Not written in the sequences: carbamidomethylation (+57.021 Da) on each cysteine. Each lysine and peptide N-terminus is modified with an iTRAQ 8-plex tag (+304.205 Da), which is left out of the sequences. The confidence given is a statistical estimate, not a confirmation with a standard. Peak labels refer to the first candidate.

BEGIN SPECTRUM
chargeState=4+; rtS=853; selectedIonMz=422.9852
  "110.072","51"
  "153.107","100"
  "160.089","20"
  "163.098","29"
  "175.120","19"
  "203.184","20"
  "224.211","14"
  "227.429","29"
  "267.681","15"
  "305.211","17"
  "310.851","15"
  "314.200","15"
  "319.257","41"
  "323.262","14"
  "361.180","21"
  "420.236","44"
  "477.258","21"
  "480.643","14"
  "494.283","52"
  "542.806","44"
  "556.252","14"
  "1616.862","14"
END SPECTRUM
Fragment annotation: 110.07 imm. H; 175.12 y1; 305.21 tag ion; 310.85 y5 3+; 361.18 y3; 420.24 b1; 477.26 b2; 494.28 y6 2+; 542.81 y7 2+
Leading candidate: DGQPGHKGER, 99%
Formula: C57[13C]14H117N23[15N]2O22
Calculated mass: 1687.9215 Da
Error: -5.8 ppm
Explained intensity: 46%
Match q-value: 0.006
Precursor neutral mass: 1687.912 Da
Residues the ladder does not order: H6-K7, G8-E9

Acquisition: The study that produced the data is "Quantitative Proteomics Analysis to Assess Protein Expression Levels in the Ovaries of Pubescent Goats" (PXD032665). Sample species: Capra hircus. Experimental condition: strain: Anhui white goat; material: ovary; itraq mix: prepubertal and pubertal ovaries. Proteolysis: trypsin. Data acquired on Q Exactive HF.